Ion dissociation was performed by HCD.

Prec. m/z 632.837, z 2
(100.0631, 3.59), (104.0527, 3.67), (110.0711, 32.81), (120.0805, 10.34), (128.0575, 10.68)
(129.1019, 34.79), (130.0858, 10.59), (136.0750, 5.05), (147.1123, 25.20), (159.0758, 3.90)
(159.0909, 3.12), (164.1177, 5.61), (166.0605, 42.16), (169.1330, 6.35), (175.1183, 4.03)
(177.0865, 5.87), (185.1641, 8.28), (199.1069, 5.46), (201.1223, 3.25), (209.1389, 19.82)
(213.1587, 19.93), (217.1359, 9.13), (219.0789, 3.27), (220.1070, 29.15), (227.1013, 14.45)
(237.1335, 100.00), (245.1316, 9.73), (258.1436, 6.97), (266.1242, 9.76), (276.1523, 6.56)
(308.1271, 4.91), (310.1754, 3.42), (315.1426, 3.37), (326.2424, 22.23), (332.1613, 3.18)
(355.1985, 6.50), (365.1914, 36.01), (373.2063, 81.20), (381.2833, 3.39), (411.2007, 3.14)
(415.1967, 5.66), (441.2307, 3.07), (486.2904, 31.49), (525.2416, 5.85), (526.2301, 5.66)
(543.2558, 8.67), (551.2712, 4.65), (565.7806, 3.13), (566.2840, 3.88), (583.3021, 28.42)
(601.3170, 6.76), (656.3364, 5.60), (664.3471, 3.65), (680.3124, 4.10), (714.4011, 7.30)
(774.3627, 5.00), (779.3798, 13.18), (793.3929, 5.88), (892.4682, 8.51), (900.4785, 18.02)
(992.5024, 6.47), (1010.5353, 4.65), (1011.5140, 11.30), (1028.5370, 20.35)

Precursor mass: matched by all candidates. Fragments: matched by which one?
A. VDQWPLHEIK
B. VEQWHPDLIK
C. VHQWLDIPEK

Option C. b and y ions matched: 2 for A, 4 for B and 15 for C.

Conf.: high
Interpreted peaks: 110.0711 is H immonium, 129.1019 is y1-H2O, 130.0858 is y1-NH3, 147.1123 is y1, 159.0909 is W immonium, 199.1069 is int PE-CO, 209.1389 is a2, 227.1013 is int PE, 237.1335 is b2, 258.1436 is y2-H2O, 266.1242 is int HQ, 276.1523 is y2, 315.1426 is int QW, 355.1985 is y3-H2O, 365.1914 is b3, 373.2063 is y3, 415.1967 is int WLD, 486.2904 is y4, 543.2558 is int QWLD, 551.2712 is b4, 583.3021 is y9++, 601.3170 is y5, 664.3471 is b5, 714.4011 is y6, 779.3798 is b6, 892.4682 is b7, 900.4785 is y7, 1010.5353 is y8-H2O, 1011.5140 is y8-NH3, 1028.5370 is y8